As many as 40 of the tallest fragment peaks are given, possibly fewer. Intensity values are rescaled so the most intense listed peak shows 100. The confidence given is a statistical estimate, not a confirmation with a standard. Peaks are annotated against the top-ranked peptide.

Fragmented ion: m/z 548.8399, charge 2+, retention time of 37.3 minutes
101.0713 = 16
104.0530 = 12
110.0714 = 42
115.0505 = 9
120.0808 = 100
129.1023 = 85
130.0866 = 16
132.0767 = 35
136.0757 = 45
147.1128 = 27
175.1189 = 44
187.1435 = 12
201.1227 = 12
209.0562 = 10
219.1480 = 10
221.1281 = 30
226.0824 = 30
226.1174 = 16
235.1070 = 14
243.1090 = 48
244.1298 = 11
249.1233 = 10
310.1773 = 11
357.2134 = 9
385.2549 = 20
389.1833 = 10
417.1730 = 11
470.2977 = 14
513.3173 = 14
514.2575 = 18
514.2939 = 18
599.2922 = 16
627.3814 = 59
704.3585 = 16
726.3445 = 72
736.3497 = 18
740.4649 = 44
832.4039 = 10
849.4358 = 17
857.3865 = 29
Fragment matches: y1 at 175.1189, a2 at 201.1227, b3 at 357.2134, y3 at 385.2549, b4 at 470.2977, y4 at 514.2939, y5 at 627.3814, y6 at 740.4649
Match: LDKIIEPLR
Certainty: very high, 99%
Formula: C50H89N13O14; Monoisotopic mass: 1095.6652 Da; Precursor error: +0.0 ppm; Cleavages seen: 5 of 8; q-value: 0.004; Order not fixed by the main ion series: L1-K3, P7-L8

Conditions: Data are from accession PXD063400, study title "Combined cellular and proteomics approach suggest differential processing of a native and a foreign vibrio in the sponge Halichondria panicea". Sample details: organism: Halichondria panicea; material: dissociated sponge cells. Proteins were proteolysed with trypsin. Acquired on Q Exactive Plus with HCD.